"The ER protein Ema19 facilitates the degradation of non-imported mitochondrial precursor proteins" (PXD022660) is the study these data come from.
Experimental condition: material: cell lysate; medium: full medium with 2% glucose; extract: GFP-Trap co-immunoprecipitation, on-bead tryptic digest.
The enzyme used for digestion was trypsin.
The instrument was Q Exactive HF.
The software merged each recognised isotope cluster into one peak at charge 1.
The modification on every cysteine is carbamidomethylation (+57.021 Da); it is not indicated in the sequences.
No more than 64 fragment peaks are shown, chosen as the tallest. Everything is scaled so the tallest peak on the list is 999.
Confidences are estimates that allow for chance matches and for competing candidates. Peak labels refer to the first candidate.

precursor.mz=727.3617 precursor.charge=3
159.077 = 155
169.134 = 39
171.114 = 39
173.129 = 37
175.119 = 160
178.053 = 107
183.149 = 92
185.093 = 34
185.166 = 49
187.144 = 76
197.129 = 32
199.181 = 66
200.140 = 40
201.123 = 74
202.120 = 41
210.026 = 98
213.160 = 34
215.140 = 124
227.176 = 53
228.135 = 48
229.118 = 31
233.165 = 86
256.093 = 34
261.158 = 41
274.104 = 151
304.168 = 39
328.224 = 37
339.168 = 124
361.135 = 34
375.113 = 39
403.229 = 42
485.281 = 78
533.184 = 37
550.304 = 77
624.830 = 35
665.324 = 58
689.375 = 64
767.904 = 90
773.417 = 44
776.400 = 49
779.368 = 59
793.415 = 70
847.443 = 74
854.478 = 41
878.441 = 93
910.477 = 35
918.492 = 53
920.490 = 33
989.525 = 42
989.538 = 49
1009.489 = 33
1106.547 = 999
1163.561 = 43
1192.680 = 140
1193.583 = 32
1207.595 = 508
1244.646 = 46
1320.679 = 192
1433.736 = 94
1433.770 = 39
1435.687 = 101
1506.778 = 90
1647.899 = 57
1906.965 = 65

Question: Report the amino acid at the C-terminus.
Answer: That is arginine (R).

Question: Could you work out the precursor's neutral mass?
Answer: With 1.00728 as the proton mass, (m/z − 1.00728) × 3 = 2179.063 Da.

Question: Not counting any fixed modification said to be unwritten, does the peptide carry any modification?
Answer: None.

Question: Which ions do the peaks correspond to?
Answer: 175.119 -> y1; 403.229 -> y3; 202.120 -> y3²⁺; 550.304 -> y4; 665.324 -> y5; 793.415 -> y6; 1009.489 -> y8; 1106.547 -> y9; 1207.595 -> y10; 1320.679 -> y11; 1433.770 -> y12; 767.904 -> y13²⁺; 1647.899 -> y14; 910.477 -> y16²⁺; 1906.965 -> y17; 159.077 -> b2; 274.104 -> b3; 361.135 -> b4; 533.184 -> b6; 776.400 -> y6-NH3; 256.093 -> b3-H2O; 185.093 -> internal-PS; 187.144 -> internal-IT-CO; 197.129 -> internal-IT-H2O; 199.181 -> internal-LL-CO; 201.123 -> internal-DI-CO; 215.140 -> internal-IT; 227.176 -> internal-LL; 229.118 -> internal-DI; 328.224 -> internal-ITL; 375.113 -> internal-DSGD

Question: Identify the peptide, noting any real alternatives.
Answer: TGDSGDITLLTPSEKDFVER, confident

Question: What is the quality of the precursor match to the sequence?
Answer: Theoretical m/z = 727.3621, thus error = -0.5 ppm.